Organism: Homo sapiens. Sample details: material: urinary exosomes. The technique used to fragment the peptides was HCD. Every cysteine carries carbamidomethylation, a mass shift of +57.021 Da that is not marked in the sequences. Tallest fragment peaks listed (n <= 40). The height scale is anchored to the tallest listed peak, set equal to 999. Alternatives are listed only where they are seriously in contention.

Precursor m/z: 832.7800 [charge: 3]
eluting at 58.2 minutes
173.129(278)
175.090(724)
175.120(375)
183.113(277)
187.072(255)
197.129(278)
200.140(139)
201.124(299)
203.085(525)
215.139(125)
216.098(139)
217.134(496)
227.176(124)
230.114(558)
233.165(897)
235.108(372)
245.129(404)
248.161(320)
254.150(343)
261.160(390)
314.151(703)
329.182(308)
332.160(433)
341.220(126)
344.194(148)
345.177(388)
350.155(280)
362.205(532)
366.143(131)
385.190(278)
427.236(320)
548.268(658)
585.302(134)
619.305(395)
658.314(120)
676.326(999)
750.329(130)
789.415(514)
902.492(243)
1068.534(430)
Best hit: MAFSPFSIASLLTQVLLGAGENTK isolated at M+1
Est. probability: 90%
Competing matches: nothing close
Modifications: none | Order not shown by the fragments: M1-A2, S4-V15, G20-E21, T23-K24
Matched peaks:
  676.326 y7
  175.090 a2
  314.151 internal-FSP-H2O
  548.268 y5
  230.114 internal-TQ
  362.205 y3
  203.085 b2
  789.415 y8
  217.134 internal-PF-CO
  332.160 internal-FSP
  245.129 internal-PF
  619.305 y6
  345.177 y3-NH3
  235.108 internal-FS
  248.161 y2
  329.182 internal-TQV
  201.124 internal-SI
  350.155 b3
  173.129 internal-SI-CO
  197.129 internal-LT-H2O
  183.113 internal-SI-H2O
  187.072 internal-GE
  902.492 y9
  344.194 y3-H2O
  216.098 internal-NT
  750.329 b7-H2O
  341.220 internal-QVL
  215.139 internal-LT
  227.176 internal-LL
  658.314 y7-H2O